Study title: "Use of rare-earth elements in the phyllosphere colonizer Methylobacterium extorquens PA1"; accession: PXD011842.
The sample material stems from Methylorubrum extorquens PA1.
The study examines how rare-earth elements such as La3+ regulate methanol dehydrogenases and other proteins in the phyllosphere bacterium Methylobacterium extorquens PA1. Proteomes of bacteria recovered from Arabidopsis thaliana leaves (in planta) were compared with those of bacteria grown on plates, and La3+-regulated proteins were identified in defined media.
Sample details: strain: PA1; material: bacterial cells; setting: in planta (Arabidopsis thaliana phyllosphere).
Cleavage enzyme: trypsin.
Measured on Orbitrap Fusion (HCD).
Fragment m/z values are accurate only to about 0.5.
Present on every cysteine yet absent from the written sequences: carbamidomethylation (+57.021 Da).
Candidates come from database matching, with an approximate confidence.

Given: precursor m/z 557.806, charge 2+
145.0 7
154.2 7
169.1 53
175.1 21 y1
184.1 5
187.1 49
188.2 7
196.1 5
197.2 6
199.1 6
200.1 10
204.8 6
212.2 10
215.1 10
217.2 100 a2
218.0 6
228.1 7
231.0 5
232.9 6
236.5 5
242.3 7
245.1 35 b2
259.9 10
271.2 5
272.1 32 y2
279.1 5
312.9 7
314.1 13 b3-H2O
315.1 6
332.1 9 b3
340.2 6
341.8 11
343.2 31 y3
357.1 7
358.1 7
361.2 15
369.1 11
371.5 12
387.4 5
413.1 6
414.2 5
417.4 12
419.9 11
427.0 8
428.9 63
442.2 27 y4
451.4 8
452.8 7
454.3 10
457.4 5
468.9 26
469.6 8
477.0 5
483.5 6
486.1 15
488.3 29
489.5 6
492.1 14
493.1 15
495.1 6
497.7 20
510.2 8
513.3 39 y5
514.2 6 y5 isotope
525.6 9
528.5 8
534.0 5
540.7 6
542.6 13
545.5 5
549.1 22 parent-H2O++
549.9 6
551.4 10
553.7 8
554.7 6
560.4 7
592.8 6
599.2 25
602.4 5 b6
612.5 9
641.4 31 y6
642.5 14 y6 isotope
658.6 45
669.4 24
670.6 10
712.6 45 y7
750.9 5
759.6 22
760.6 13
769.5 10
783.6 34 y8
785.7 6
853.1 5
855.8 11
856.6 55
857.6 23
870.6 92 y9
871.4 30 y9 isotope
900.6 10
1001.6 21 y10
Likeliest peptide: IMSAAQAVAPR, 0.99
Modified residues: none
Chemical formula: C47H83N15O14S
Monoisotopic mass: 1113.5965 Da
Cleavages seen: 10 of 10
Stretches of unproven order: none